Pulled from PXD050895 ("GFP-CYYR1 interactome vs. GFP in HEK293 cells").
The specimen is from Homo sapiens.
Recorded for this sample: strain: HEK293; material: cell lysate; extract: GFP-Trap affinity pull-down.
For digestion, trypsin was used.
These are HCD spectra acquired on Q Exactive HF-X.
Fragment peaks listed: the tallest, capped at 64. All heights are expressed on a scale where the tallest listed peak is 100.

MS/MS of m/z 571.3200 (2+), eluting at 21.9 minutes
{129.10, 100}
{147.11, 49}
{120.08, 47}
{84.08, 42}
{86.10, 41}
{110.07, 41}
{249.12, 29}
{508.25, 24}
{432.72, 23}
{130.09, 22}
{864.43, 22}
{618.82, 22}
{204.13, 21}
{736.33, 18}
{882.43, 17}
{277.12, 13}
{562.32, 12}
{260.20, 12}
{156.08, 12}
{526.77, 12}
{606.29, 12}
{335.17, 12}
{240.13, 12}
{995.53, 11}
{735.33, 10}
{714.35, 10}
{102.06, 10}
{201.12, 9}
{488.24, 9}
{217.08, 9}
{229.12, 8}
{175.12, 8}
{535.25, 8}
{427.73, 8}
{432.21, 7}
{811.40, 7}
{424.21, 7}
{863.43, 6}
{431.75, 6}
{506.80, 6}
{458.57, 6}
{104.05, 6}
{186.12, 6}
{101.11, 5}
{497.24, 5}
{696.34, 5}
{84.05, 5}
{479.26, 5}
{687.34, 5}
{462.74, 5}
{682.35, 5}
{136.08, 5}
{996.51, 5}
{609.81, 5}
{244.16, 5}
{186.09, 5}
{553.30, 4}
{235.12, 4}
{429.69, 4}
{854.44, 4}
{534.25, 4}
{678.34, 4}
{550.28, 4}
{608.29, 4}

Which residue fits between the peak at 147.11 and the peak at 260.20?
Measured gap 113.09 versus residue mass 113.08: a match to leucine or isoleucine (L/I).

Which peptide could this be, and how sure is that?
ENTVRNPALK [near certain, 99%]

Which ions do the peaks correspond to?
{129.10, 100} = y1-H2O
{147.11, 49} = y1
{120.08, 47} = ?
{84.08, 42} = immonium K-NH3
{86.10, 41} = immonium L/I
{110.07, 41} = ?
{249.12, 29} = ?
{508.25, 24} = ?
{432.72, 23} = b8-H2O^2
{130.09, 22} = y1-NH3
{864.43, 22} = b8-H2O
{618.82, 22} = ?
{204.13, 21} = ?
{736.33, 18} = ?
{882.43, 17} = b8
{277.12, 13} = ?
{562.32, 12} = precursor-H2O^2
{260.20, 12} = y2
{156.08, 12} = ?
{526.77, 12} = ?
{606.29, 12} = ?
{335.17, 12} = ?
{240.13, 12} = ?
{995.53, 11} = b9
{735.33, 10} = ?
{714.35, 10} = b6
{102.06, 10} = a1
{201.12, 9} = ?
{488.24, 9} = ?
{217.08, 9} = ?
{229.12, 8} = ?
{175.12, 8} = ?
{535.25, 8} = ?
{427.73, 8} = ?
{432.21, 7} = ?
{811.40, 7} = b7
{424.21, 7} = ?
{863.43, 6} = ?
{431.75, 6} = ?
{506.80, 6} = y9^2
{458.57, 6} = ?
{104.05, 6} = ?
{186.12, 6} = ?
{101.11, 5} = immonium K
{497.24, 5} = ?
{696.34, 5} = b6-H2O
{84.05, 5} = immonium E-H2O
{479.26, 5} = ?
{687.34, 5} = ?
{462.74, 5} = ?
{682.35, 5} = ?
{136.08, 5} = ?
{996.51, 5} = ?
{609.81, 5} = ?
{244.16, 5} = ?
{186.09, 5} = ?
{553.30, 4} = ?
{235.12, 4} = ?
{429.69, 4} = ?
{854.44, 4} = ?
{534.25, 4} = ?
{678.34, 4} = ?
{550.28, 4} = ?
{608.29, 4} = ?
Likely interfering peptide: FEKEAAEMGK (2+, m/z 570.27): y2 204.13, b2 277.12, y3 335.17, y5 535.25, y6 606.29, y7 735.33, y8 863.43